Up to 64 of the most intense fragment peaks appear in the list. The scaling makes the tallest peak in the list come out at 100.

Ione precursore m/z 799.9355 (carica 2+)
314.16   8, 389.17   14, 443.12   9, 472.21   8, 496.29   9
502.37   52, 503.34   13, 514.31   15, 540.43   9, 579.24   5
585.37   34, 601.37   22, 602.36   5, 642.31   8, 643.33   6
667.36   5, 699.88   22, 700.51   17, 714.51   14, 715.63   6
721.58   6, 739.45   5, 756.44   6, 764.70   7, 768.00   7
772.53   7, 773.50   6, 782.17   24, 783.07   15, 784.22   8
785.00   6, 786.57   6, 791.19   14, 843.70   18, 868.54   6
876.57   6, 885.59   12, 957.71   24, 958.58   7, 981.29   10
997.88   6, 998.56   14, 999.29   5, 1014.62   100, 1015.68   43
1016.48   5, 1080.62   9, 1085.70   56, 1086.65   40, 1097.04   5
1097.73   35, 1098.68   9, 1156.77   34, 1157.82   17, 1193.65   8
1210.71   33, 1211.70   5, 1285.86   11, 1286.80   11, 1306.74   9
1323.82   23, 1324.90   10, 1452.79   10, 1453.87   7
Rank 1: AEIEAAGNELVLLEK (prob. 99%)
Mods: none | Elemental formula: C70H119N17O25 | Calculated monoisotopic mass: 1597.8563 Da | Error: +0.1 ppm | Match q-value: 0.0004
Assignments:
314.16   8 "b3", 389.17   14 "y3", 443.12   9 "unknown", 472.21   8 "unknown", 496.29   9 "b5-H2O"
502.37   52 "y4", 503.34   13 "y4 isotope", 514.31   15 "b5", 540.43   9 "unknown", 579.24   5 "unknown"
585.37   34 "b6", 601.37   22 "y5", 602.36   5 "y5 isotope", 642.31   8 "b7", 643.33   6 "unknown"
667.36   5 "unknown", 699.88   22 "y13^2", 700.51   17 "unknown", 714.51   14 "y6", 715.63   6 "y6 isotope"
721.58   6 "unknown", 739.45   5 "b8-NH3", 756.44   6 "b8", 764.70   7 "y14^2", 768.00   7 "unknown"
772.53   7 "unknown", 773.50   6 "unknown", 782.17   24 "unknown", 783.07   15 "unknown", 784.22   8 "unknown"
785.00   6 "unknown", 786.57   6 "unknown", 791.19   14 "prec-H2O^2", 843.70   18 "y7", 868.54   6 "b9-NH3"
876.57   6 "unknown", 885.59   12 "b9", 957.71   24 "y8", 958.58   7 "y8 isotope", 981.29   10 "unknown"
997.88   6 "unknown", 998.56   14 "b10", 999.29   5 "unknown", 1014.62   100 "y9", 1015.68   43 "y9 isotope"
1016.48   5 "unknown", 1080.62   9 "b11-NH3", 1085.70   56 "y10", 1086.65   40 "y10 isotope", 1097.04   5 "unknown"
1097.73   35 "b11", 1098.68   9 "b11 isotope", 1156.77   34 "y11", 1157.82   17 "y11 isotope", 1193.65   8 "b12-NH3"
1210.71   33 "b12", 1211.70   5 "b12 isotope", 1285.86   11 "y12", 1286.80   11 "y12 isotope", 1306.74   9 "b13-NH3"
1323.82   23 "b13", 1324.90   10 "b13 isotope", 1452.79   10 "b14", 1453.87   7 "b14 isotope"

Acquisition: Proteins were proteolysed with trypsin. Fragmented by CID. Fragment m/z values are accurate only to about 0.5.